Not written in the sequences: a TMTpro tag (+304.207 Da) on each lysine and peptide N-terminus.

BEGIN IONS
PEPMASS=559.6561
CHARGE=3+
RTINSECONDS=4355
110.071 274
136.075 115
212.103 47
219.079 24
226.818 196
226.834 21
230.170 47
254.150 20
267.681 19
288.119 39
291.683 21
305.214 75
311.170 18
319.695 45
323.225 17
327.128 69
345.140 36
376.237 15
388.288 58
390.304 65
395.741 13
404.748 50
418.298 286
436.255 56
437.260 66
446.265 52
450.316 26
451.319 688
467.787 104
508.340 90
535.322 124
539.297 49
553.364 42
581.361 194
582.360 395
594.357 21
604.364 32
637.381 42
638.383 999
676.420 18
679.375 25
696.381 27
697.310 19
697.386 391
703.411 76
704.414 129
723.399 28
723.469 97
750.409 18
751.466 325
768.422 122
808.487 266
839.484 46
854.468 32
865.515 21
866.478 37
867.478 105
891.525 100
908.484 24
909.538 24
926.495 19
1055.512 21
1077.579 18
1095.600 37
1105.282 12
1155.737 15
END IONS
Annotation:
m/z 136.08: immonium Y
m/z 288.12: internal-TAD
m/z 291.68: y2²⁺
m/z 305.21: whole tag
m/z 345.14: internal-GTAD
m/z 390.30: a1
m/z 418.30: b1
m/z 451.32: y1
m/z 553.36: a2
m/z 581.36: b2
m/z 582.36: y2
m/z 638.38: b3
m/z 679.38: y3-H2O
m/z 697.39: y3
m/z 723.47: a4
m/z 750.41: y4-H2O
m/z 751.47: b4
m/z 768.42: y4
m/z 808.49: b5
m/z 891.53: b6-H2O
m/z 908.48: y6-H2O
m/z 909.54: b6
m/z 926.50: y6
m/z 1077.58: b8-H2O
m/z 1095.60: b8
Proposed sequence: LYGLGTADMK - confident
Theoretical neutral mass: 1675.9464 Da
Intensity explained: 67%
Neutral mass: 1675.946 Da
Order not shown by the fragments: none

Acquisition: Proteins were subjected to digestion with trypsin. MS/MS acquired on Orbitrap Fusion Lumos.